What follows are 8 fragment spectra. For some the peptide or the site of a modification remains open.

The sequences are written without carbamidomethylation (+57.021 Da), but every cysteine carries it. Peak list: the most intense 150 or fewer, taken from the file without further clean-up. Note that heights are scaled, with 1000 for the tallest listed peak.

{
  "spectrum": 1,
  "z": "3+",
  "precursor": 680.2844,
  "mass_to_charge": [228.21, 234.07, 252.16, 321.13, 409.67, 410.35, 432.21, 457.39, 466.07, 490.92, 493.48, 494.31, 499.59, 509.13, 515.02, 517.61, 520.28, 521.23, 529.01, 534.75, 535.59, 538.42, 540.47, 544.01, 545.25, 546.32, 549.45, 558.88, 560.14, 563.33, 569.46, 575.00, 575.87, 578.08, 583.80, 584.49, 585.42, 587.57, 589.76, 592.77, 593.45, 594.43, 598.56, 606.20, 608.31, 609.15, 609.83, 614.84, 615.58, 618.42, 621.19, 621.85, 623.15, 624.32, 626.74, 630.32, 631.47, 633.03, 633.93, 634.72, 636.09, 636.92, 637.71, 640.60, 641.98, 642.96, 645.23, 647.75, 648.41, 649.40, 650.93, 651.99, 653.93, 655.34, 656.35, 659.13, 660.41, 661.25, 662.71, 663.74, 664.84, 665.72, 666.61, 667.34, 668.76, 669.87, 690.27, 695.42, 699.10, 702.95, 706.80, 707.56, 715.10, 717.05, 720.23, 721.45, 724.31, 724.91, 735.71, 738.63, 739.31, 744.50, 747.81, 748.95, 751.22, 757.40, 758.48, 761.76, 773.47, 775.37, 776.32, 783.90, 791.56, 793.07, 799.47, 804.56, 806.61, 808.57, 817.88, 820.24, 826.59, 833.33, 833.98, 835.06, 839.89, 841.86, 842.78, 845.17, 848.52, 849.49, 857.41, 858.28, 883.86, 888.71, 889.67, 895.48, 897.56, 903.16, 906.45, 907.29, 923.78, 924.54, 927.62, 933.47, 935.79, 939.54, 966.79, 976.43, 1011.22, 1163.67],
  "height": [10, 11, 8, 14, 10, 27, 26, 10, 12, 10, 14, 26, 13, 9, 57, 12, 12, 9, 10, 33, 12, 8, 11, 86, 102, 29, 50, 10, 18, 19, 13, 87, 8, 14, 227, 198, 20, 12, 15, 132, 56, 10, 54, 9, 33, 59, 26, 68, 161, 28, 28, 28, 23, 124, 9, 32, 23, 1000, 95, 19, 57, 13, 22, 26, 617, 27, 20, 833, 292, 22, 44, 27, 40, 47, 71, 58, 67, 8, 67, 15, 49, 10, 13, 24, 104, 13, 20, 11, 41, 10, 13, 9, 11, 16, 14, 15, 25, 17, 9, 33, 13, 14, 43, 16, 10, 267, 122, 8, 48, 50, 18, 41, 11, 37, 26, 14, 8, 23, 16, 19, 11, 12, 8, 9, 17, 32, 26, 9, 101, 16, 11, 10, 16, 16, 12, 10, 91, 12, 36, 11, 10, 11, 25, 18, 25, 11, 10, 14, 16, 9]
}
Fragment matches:
ion	m/z
y3+ +QER	432.21
y4+ +L	545.25
y5+ +D	660.41
y6+ +P	757.40
y9++ +RSS[+79.9663]	584.49
y10++ +P	633.03
y12++ +NS[+79.9663]	773.47
y13++ +H	841.86
b4+	494.31
b5+ +N	608.31
b6+ +S[+79.9663]	775.37
b10++	641.98
b11++ +P	690.27
b12++ +D	747.81
y10-H3PO4++	583.80
y11-H3PO4++	667.34
y12-H3PO4++	724.31
y13-H3PO4++	793.07
y14-H2O++	897.56
b10-H3PO4++	592.77
b12-H3PO4++	699.10
parent-H3PO4+++	647.75
y4+ M+1	546.32
y5+ M+1	661.25
y6+ M+1	758.48
b6+ M+1	776.32
First choice: VQEHNS[+79.9663]PRSS[+79.9663]PDLQER
P(correct): 70%
Runners-up: VQEHNS[+79.9663]PRS[+79.9663]SPDLQER (confidence 25%)

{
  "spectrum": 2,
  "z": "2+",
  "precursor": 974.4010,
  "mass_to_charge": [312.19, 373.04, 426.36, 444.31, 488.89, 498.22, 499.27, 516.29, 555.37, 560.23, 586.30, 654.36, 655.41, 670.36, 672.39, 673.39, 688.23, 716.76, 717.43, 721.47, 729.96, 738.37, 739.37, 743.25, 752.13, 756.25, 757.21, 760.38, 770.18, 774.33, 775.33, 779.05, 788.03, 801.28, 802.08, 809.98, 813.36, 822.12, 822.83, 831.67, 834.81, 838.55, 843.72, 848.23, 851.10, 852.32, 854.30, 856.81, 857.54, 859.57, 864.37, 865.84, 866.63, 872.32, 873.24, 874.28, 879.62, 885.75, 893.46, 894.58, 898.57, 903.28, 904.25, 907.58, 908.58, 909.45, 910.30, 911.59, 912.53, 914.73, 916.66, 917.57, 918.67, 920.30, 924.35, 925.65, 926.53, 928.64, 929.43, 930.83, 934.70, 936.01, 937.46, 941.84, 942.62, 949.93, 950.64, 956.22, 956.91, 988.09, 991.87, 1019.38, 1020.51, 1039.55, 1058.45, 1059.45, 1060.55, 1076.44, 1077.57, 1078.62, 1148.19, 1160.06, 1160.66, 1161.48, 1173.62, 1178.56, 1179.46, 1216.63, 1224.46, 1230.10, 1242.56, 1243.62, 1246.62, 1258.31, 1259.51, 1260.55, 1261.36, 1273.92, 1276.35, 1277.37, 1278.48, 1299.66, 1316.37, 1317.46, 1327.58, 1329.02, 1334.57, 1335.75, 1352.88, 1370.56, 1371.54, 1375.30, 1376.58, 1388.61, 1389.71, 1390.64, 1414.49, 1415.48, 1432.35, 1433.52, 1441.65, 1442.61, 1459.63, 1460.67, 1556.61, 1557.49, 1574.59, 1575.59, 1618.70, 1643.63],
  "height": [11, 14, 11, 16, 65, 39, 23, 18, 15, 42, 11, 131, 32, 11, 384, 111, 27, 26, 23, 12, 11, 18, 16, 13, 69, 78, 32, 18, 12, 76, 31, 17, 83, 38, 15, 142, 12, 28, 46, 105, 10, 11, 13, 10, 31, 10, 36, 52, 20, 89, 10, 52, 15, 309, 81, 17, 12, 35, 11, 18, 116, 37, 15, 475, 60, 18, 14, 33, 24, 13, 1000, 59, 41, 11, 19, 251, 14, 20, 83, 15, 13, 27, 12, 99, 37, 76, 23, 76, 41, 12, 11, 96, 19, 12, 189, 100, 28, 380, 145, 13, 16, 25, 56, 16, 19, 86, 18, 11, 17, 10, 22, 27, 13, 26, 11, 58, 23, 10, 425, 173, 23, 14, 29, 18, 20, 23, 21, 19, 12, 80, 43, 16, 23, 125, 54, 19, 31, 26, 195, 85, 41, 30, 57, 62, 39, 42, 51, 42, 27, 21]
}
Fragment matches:
ion	m/z
y5+	560.23
y6+ +Q	688.23
y8+ +PS	872.32
y9+ +F	1019.38
y11+ +PC	1276.35
y12+ +R	1432.35
y12++	716.76
y13+ +W	1618.70
y13++	809.98
y14++ +V	859.57
b5+	672.39
b7+ +PC	929.43
b8+ +F	1076.44
b10+ +PS	1260.55
b11+ +Q	1388.61
b12+ +A	1459.63
b13+ +D	1574.59
b13++	788.03
b14++ +S	831.67
y8-H3PO4+	774.33
y8-H2O+	854.30
y11-H3PO4+	1178.56
y12-H3PO4+	1334.57
y12-H2O+	1414.49
b4-H2O+	498.22
b5-H2O+	654.36
b8-H2O+	1058.45
b10-H2O+	1242.56
b10-NH3+	1243.62
b11-H2O+	1370.56
b12-H2O+	1441.65
b13-H2O+	1556.61
b14-H2O+	1643.63
b15-H3PO4++	865.84
parent-H3PO4++	925.65
b5+ M+1	673.39
y8+ M+1	873.24
y9+ M+1	1020.51
b8+ M+1	1077.57
y11-H3PO4+ M+1	1179.46
b10+ M+1	1261.36
y11+ M+1	1277.37
y12-H3PO4+ M+1	1335.75
b11+ M+1	1389.71
y12+ M+1	1433.52
b12+ M+1	1460.67
b13+ M+1	1575.59
First choice: ETVWRPCFPSQADSS[+79.9663]T
P(correct): 60%
Runners-up: ETVWRPCFPSQADS[+79.9663]ST (confidence 35%)

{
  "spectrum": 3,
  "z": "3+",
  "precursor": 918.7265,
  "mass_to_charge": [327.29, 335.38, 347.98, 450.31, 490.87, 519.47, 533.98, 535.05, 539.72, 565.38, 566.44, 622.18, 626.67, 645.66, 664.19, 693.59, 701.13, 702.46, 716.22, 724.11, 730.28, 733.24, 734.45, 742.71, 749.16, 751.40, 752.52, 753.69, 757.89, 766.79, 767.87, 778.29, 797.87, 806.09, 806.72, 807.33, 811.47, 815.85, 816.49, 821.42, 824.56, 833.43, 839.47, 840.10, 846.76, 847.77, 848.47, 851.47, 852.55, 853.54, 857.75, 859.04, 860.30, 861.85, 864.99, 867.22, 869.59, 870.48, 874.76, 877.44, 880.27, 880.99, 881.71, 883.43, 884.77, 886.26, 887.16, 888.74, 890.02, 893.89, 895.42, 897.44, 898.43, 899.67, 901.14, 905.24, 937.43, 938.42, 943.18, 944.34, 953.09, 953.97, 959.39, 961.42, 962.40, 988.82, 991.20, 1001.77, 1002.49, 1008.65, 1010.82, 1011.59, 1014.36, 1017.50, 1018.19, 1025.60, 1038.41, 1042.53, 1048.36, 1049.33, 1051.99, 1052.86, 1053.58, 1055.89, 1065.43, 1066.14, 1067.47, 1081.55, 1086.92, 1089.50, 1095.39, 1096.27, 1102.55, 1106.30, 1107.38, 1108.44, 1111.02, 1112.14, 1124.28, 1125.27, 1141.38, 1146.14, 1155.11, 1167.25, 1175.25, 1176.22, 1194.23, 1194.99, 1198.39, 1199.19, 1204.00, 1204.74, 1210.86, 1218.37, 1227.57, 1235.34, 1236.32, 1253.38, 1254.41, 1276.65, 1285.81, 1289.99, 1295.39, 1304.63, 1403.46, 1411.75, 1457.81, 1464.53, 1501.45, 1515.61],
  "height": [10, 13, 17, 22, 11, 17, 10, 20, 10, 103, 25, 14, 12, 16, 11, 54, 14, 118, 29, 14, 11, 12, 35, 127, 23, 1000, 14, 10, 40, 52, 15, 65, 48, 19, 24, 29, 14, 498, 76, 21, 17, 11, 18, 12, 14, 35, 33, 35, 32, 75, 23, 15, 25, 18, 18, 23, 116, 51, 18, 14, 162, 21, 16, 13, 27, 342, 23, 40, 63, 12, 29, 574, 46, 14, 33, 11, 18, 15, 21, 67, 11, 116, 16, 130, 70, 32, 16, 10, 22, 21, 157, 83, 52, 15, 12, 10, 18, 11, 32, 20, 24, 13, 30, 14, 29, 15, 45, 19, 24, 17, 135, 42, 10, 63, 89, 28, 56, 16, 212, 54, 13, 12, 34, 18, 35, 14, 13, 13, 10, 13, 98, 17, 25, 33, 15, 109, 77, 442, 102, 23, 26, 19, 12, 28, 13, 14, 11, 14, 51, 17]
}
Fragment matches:
ion	m/z
y5+	565.38
y7+ +NV	778.29
y13+	1501.45
y13++	751.40
y14++ +E	815.85
y15++ +Y	897.44
y16++ +L	953.97
y17++ +N	1010.82
y18++ +I	1067.47
y19++ +S	1111.02
y21++ +GE	1204.00
b7+	734.45
b9+ +NL	961.42
b10+ +Y	1124.28
b11+ +E	1253.38
b17++	988.82
b19++ +NV	1095.39
y14-H3PO4++	766.79
y21-H3PO4++	1155.11
b7-H2O+	716.22
b9-NH3+	944.34
b10-NH3+	1107.38
b11-H2O+	1235.34
y13-H3PO4++ or y12++	702.46
y13-NH3++ or y13-H2O++	742.71
parent-H3PO4+++	886.26
y5+ M+1	566.44
b9+ M+1	962.40
b10-NH3+ M+1	1108.44
b10+ M+1	1125.27
b11-H2O+ M+1	1236.32
b11+ M+1	1254.41
First choice: ALYGESINLYEPNDS[+79.9663]TENVDDSTK
P(correct): 90%
Runners-up: ALYGESINLYEPNDST[+79.9663]ENVDDSTK (confidence 5%)
Modified residues: phosphorylation on S15
Molecular formula: C113H173N28O50P
Calculated monoisotopic mass: 2753.1593 Da

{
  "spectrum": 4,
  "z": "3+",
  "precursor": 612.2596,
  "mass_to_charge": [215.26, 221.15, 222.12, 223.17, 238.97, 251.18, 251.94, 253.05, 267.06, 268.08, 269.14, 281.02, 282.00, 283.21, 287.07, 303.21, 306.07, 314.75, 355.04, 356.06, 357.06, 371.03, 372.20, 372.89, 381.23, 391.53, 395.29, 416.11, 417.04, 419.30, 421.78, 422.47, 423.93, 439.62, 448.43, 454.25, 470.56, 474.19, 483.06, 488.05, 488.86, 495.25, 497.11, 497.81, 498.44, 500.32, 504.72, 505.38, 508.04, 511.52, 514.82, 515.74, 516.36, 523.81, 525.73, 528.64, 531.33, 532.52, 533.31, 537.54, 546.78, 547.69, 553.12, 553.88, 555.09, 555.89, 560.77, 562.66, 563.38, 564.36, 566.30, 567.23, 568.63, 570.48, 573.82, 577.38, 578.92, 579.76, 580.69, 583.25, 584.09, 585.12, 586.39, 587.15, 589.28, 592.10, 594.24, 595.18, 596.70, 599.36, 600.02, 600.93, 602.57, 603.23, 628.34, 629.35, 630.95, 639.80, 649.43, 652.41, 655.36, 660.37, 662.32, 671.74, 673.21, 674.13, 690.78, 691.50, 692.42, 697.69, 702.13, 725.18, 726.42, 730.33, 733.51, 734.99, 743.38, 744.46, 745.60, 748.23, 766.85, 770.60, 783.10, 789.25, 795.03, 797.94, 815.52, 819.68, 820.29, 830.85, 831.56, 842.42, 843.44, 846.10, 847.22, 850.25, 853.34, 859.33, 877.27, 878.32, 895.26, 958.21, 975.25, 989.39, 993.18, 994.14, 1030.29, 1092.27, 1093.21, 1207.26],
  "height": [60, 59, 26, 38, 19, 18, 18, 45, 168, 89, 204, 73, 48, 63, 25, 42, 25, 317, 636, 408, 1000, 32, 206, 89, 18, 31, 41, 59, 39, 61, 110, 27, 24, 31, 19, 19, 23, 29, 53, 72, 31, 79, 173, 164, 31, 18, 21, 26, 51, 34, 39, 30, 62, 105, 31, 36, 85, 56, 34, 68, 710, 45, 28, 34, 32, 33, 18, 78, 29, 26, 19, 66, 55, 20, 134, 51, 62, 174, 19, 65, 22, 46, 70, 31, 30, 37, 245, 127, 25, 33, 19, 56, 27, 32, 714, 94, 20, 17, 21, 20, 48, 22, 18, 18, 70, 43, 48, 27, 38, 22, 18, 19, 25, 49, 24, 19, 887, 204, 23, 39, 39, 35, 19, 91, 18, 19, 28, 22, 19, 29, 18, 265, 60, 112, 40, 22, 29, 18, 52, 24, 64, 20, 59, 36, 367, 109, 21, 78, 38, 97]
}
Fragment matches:
ion	m/z
y2+ +QR	303.21
y3+ +L	416.11
y4+ +D	531.33
y5+ +P	628.34
y5++	314.75
y6+ +D	743.38
y6++	372.20
y7+ +V	842.42
y7++	421.78
y8+ +F	989.39
y9++ +G	523.81
b6+	603.23
b7+ +W	789.25
b8+ +G	846.10
b9+ +F	993.18
b9++	497.11
b10+ +V	1092.27
b10++	546.78
b11+ +D	1207.26
b8-H3PO4+	748.23
b9-H3PO4+	895.26
b10-H3PO4++	497.81
parent-H3PO4+++	579.76
y5+ M+1	629.35
y6+ M+1	744.46
y7+ M+1	843.44
b8+ M+1	847.22
b9+ M+1	994.14
b10+ M+1	1093.21
First choice: S[+79.9663]SSSSSWGFVDPDLQR
P(correct): 40%
Runners-up: SSS[+79.9663]SSSWGFVDPDLQR (confidence 15%); SS[+79.9663]SSSSWGFVDPDLQR (confidence 15%); SSSS[+79.9663]SSWGFVDPDLQR (confidence 15%)

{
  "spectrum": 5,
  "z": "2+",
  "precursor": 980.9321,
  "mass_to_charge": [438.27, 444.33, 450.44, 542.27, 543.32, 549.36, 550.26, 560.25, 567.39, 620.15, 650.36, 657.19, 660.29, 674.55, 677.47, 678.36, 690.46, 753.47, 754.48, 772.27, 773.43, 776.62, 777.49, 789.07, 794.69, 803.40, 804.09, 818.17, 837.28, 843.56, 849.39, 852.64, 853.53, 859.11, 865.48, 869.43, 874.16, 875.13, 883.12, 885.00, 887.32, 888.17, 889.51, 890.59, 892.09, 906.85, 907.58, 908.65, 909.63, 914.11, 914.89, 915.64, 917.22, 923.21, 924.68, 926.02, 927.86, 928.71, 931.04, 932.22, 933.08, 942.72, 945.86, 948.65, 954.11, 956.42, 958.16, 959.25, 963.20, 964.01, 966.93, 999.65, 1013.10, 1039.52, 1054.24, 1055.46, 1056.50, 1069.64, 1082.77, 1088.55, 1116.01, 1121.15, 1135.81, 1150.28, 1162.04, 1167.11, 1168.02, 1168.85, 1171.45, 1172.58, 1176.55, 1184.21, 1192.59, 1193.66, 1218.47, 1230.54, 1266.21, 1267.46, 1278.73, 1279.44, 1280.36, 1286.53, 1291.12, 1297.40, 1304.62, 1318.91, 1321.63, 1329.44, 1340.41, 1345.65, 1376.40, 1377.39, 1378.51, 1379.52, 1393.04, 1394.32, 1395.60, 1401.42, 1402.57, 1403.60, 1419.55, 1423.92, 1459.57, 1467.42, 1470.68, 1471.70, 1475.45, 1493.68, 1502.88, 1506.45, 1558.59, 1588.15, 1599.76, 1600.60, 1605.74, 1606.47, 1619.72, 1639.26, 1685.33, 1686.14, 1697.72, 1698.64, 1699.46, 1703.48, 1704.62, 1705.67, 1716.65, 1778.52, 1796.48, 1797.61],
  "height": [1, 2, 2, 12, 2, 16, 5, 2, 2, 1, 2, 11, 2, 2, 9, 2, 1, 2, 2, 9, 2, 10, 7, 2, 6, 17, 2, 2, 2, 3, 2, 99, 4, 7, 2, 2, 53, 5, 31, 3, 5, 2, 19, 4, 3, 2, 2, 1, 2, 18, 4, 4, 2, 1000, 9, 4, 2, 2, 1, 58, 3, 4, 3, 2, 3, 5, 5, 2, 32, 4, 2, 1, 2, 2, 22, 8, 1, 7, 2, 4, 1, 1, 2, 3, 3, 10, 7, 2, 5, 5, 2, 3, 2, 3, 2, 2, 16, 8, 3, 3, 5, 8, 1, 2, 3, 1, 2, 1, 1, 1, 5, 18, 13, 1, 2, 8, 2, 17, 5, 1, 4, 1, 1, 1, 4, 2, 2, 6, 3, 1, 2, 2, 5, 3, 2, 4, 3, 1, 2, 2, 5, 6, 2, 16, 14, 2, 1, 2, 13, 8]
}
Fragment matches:
ion	m/z
y8+	1054.24
y14++	852.64
First choice: EKPLVQVLS[+79.9663]DDDS[+79.9663]EVK
P(correct): 90%
Modified residues: phosphorylation on S9 and phosphorylation on S13
Molecular formula: C77H131N19O36P2
Calculated monoisotopic mass: 1959.8479 Da
Protein: (thale cress) hypothetical protein (AT9943_LOCUS11279, A0A7G2EQX4)
Residues: 12-27

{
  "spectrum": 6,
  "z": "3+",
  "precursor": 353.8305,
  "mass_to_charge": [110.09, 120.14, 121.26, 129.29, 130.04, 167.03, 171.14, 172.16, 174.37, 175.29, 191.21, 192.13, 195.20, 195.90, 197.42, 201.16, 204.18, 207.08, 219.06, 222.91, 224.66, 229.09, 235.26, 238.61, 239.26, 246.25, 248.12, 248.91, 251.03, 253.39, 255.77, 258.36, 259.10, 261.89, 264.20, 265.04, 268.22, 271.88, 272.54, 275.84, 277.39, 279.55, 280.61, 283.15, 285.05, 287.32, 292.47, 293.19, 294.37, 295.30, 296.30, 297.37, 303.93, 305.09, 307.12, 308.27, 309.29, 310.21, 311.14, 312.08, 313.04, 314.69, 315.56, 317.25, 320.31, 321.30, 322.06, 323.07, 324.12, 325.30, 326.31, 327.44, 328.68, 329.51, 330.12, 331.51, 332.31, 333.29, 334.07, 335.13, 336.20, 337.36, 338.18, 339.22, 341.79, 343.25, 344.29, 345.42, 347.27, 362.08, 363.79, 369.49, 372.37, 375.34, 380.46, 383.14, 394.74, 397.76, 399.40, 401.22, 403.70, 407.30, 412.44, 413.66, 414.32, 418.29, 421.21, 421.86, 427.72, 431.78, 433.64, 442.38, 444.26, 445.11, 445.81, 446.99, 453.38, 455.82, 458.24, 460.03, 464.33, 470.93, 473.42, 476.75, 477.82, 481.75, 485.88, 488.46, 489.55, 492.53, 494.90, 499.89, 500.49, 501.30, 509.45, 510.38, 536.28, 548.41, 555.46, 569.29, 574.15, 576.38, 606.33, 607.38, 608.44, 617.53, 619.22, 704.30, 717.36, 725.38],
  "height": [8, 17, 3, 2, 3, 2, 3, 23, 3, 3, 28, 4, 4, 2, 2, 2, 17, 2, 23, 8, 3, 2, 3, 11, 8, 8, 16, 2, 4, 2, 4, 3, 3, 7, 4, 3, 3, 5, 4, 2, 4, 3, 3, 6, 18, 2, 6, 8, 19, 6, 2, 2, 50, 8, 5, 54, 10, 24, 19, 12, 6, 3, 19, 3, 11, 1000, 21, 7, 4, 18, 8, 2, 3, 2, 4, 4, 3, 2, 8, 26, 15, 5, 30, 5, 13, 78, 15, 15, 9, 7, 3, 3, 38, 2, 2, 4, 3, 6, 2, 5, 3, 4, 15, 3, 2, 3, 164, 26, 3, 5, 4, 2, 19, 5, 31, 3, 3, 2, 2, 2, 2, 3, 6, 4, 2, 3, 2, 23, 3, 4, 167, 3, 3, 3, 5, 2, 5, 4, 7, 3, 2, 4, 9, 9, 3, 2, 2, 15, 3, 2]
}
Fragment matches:
ion	m/z
y3+ +PAR	343.25
y3++	172.16
y7++	421.21
y8++ +F	494.90
b2+ +AF	219.06
y7-H3PO4++	372.37
y8-H3PO4++	445.81
b3-H2O+	338.18
b6-H3PO4++	310.21
a2+	191.21
parent-H3PO4+++	321.30
First choice: AFHPPS[+79.9663]PAR
P(correct): 99%
Modified residues: phosphorylation on S6
Molecular formula: C45H67N14O14P
Calculated monoisotopic mass: 1058.4699 Da

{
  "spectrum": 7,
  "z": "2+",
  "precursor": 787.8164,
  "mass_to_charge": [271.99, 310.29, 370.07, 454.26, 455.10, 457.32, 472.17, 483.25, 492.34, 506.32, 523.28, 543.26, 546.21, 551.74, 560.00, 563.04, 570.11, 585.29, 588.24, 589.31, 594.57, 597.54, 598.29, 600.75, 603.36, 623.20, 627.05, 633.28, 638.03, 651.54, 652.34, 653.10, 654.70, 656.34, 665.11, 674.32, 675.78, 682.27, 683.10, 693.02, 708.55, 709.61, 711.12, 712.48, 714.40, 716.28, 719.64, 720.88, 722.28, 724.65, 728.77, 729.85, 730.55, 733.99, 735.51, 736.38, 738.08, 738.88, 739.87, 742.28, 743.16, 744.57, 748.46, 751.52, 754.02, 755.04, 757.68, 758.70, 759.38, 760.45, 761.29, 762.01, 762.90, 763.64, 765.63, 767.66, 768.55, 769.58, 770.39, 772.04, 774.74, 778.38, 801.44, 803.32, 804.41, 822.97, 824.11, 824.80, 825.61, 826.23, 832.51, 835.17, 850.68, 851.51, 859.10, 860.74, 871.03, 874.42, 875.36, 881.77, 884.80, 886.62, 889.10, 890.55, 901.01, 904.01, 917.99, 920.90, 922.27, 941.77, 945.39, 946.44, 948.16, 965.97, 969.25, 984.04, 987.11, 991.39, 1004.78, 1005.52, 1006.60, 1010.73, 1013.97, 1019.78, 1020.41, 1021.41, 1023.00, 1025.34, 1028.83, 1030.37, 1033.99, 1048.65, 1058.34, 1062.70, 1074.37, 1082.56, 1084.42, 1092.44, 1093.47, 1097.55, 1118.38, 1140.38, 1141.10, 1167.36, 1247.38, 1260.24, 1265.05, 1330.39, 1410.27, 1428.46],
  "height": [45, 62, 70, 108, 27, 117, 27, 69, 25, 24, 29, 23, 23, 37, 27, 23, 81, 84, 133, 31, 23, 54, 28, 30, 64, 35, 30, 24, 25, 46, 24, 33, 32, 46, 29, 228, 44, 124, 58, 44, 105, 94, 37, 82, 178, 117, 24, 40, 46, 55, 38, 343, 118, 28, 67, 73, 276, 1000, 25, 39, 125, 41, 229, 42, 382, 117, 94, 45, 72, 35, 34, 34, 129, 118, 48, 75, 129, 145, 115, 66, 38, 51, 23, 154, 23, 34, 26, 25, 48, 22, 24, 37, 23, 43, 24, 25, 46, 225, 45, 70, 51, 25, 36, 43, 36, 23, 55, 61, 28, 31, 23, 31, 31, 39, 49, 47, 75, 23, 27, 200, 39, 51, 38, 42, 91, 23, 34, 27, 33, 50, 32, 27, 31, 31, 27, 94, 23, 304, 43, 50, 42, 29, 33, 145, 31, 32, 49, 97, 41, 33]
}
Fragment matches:
ion	m/z
y3+ +FYK	457.32
y4+ +M	588.24
y5+ +Q	716.28
y6+ +S	803.32
y7+ +A	874.42
y8+ +M	1005.52
y9+ +S	1092.44
b3+ +SS[+79.9663]D	370.07
b5+ +LS	570.11
b10+	1118.38
b12+ +FY	1428.46
b3-H3PO4+	271.99
b5-H3PO4+	472.17
b7-H3PO4+	674.32
b8-H3PO4+	761.29
b9-H2O+	969.25
b10-H3PO4+	1020.41
b11-H3PO4+	1167.36
b11-H2O+	1247.38
b12-H3PO4+	1330.39
parent-H3PO4++	738.88
y4+ M+1	589.31
y6+ M+1	804.41
y7+ M+1	875.36
y8+ M+1	1006.60
b10-H3PO4+ M+1	1021.41
y9+ M+1	1093.47
First choice: SS[+79.9663]DLSMASQMFYK
P(correct): 70%
Runners-up: S[+79.9663]SDLSMASQMFYK (confidence 30%)

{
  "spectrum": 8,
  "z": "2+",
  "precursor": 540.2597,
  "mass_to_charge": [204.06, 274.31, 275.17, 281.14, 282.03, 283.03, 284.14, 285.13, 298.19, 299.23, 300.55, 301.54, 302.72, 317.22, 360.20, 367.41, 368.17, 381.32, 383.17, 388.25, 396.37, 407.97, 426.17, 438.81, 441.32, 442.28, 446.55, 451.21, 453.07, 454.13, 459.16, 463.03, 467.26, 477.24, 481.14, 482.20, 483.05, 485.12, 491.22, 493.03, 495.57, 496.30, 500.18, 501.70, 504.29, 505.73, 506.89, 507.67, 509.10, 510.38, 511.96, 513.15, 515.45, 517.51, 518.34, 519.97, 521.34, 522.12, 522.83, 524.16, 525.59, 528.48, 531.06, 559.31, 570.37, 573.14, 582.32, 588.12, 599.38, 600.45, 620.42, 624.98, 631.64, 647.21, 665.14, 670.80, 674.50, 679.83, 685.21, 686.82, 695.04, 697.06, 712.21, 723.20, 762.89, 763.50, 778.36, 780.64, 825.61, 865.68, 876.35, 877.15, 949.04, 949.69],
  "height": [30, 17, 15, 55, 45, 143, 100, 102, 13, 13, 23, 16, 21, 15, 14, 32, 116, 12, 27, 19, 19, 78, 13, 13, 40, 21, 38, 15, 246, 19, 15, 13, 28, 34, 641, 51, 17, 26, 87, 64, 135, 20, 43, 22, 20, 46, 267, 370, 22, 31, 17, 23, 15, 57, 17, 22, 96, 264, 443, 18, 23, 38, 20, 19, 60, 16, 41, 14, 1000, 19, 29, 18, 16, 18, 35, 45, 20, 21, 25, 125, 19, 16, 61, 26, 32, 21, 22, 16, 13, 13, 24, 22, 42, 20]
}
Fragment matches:
ion	m/z
y2+ +NA	204.06
y6+	599.38
b3+ +SS[+79.9663]L	368.17
b4+ +I	481.14
b7+ +PNA	763.50
b8+ +L	876.35
y6-NH3+	582.32
b4-H3PO4+	383.17
b8-H3PO4+	778.36
a4+	453.07
parent-H3PO4++	491.22
b4+ M+1	482.20
y6+ M+1	600.45
First choice: SS[+79.9663]LIPNALNA
P(correct): 50%
Runners-up: S[+79.9663]SLIPNALNA (confidence 50%)

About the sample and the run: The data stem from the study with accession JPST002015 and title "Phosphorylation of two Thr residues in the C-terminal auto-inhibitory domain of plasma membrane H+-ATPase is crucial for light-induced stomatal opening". Taxon: Arabidopsis thaliana. Proteins were digested with trypsin. Tandem mass spectra were obtained on LTQ Orbitrap. Fragment tolerance: 0.5 m/z.